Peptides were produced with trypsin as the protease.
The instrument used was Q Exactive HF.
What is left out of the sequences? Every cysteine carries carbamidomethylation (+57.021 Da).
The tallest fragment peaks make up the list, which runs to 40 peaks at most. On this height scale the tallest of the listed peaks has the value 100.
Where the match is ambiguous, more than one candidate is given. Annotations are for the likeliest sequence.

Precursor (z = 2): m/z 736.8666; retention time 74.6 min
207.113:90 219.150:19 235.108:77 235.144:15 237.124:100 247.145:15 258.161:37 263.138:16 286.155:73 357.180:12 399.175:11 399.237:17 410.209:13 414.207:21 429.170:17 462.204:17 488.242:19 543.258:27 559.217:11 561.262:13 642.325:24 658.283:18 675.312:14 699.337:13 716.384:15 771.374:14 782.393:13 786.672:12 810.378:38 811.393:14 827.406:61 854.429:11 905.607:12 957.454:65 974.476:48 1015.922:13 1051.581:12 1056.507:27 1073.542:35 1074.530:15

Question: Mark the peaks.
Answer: 207.113 int YA-CO, 219.150 int FV-CO, 235.108 int YA, 235.144 int VY-CO, 237.124 y2+, 247.145 int FV, 258.161 a2+, 263.138 int VY, 286.155 b2+, 357.180 int LNE, 399.237 b3+, 410.209 int FVY, 429.170 int NEGQ, 543.258 int WLNE, 642.325 b5+, 810.378 b7-NH3+, 827.406 b7+, 957.454 b8-NH3+, 974.476 b8+, 1056.507 b9-NH3+, 1073.542 b9+

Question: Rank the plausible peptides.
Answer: VWLNEGQFVYAF 99%

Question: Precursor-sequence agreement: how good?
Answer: From the calculated m/z, 736.8641, an error of +3.4 ppm follows.

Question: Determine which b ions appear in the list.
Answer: b2, b3, b5, b7, b8 and b9.

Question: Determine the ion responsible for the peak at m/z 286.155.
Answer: Identity of m/z 286.155: b2+ - the first 2 residues (VW), charge 1+.

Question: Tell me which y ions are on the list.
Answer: y2.